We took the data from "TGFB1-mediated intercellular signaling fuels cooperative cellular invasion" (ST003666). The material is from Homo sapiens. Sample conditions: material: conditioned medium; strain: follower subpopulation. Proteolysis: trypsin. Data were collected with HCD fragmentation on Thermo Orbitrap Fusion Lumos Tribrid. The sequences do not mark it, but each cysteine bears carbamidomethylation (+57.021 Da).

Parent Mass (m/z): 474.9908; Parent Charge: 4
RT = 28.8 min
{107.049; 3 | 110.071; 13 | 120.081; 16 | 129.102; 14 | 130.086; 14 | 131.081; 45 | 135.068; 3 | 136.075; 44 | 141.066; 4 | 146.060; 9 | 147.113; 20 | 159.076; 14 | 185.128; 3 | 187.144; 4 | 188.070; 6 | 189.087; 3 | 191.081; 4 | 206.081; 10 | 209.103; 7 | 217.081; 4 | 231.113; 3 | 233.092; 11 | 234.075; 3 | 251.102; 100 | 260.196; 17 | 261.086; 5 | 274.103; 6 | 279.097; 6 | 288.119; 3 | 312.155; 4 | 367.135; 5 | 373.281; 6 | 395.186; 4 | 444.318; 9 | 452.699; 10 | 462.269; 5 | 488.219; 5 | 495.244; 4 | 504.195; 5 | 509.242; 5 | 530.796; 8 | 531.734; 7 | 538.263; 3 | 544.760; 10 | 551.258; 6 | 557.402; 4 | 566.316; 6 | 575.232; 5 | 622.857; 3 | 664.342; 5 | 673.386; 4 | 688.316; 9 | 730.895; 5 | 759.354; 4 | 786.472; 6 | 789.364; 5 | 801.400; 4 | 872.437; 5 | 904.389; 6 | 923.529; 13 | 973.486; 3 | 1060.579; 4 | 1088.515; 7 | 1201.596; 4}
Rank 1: DYSADTLAHHNDIALLK - confident
Chemical formula: C83H129N23O28
Mass error: -1.9 ppm
Explained intensity: 69%
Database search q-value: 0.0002
Organism: Homo sapiens
Observed mass: 1895.934 Da
Residues the ladder does not order: D1-Y2, S3-A4, N11-D12
Annotation:
| m/z | ion |
|---|---|
| 251.102 | a2 |
| 131.081 | internal SA-CO |
| 136.075 | imm(Y) |
| 147.113 | y1 |
| 260.196 | y2 |
| 130.086 | y1-NH3 |
| 159.076 | internal SA |
| 129.102 | y1-H2O |
| 110.071 | imm(H) |
| 923.529 | y8 |
| 444.318 | y4 |
| 530.796 | y9^2 |
| 209.103 | internal AH |
| 373.281 | y3 |
| 786.472 | y7 |
| 279.097 | b2 |
| 566.316 | y10^2 |
| 274.103 | internal SAD |
| 730.895 | y13^2 |
| 367.135 | internal HND |
| 462.269 | y8^2 |
| 504.195 | internal HHND |
| 261.086 | b2-H2O |
| 557.402 | y5 |
| 673.386 | y12^2 |
| 187.144 | y3^2 |
| 217.081 | internal DT |
| 141.066 | internal SA-H2O |
| 1060.579 | y9 |
| 288.119 | internal ADT |
| 185.128 | internal LA |
| 189.087 | internal DT-CO |
| 622.857 | y11^2 |